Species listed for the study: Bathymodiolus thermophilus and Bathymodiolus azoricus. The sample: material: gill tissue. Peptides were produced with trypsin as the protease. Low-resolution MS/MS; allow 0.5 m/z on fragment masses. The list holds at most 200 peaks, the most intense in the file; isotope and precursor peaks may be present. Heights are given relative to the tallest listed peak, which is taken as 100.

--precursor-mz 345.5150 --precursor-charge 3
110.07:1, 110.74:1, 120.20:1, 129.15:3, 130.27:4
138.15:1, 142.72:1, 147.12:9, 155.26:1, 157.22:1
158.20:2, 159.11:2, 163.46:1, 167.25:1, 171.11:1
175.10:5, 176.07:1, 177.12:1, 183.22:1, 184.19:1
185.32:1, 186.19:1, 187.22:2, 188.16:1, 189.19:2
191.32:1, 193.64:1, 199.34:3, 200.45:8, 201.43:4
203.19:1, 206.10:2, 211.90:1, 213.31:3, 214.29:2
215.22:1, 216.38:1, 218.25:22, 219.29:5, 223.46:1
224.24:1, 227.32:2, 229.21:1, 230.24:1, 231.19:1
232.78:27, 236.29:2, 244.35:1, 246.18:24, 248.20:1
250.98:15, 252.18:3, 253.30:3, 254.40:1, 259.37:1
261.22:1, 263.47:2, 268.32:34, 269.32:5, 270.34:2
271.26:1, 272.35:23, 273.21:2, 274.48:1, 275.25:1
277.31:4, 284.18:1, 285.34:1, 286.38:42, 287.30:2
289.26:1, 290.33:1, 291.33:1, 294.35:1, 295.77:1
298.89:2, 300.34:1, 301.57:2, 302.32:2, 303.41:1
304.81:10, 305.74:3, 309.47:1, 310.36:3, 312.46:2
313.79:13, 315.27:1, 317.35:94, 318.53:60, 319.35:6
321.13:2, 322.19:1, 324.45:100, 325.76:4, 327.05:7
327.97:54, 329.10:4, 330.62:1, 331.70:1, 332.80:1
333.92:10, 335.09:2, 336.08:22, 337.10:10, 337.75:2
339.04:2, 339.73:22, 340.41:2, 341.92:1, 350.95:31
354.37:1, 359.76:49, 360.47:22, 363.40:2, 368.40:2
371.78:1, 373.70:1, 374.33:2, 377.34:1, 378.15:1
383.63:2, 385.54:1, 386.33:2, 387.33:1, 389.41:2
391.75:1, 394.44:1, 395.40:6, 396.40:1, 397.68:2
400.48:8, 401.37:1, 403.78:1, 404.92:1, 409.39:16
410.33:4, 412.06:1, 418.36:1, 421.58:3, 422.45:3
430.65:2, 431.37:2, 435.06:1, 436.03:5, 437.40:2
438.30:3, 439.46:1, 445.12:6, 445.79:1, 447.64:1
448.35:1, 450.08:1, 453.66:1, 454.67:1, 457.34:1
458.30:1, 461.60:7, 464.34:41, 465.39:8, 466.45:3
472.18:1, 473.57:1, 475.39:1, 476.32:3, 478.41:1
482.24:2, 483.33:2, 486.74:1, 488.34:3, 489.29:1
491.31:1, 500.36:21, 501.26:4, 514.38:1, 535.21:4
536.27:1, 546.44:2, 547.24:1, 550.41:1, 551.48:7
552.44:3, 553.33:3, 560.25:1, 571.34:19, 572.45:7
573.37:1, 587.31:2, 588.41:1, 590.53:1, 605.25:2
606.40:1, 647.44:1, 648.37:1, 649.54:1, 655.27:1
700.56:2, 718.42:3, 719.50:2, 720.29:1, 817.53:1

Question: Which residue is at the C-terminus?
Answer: K = lysine.

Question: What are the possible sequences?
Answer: LRDDAM(ox)VAK
Certainty: 0.99

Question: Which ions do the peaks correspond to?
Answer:
mz,ion
147.12,y1
218.25,y2
317.35,y3
464.34,y4
232.78,y4(2+)
268.32,y5(2+)
325.76,y6(2+)
500.36,b4
250.98,b4(2+)
571.34,b5
286.38,b5(2+)
718.42,b6
359.76,b6(2+)
409.39,b7(2+)
129.15,y1-H2O
553.33,b5-H2O
350.95,b6-H2O(2+)
339.73,precursor-H2O(3+)
465.39,y4+i
501.26,b4+i
572.45,b5+i
719.50,b6+i

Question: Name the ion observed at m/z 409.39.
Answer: Peak at m/z 409.39, assigned b7(2+): the first 7 residues (LRDDAMV), charge 2+.

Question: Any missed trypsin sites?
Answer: 1, after R2.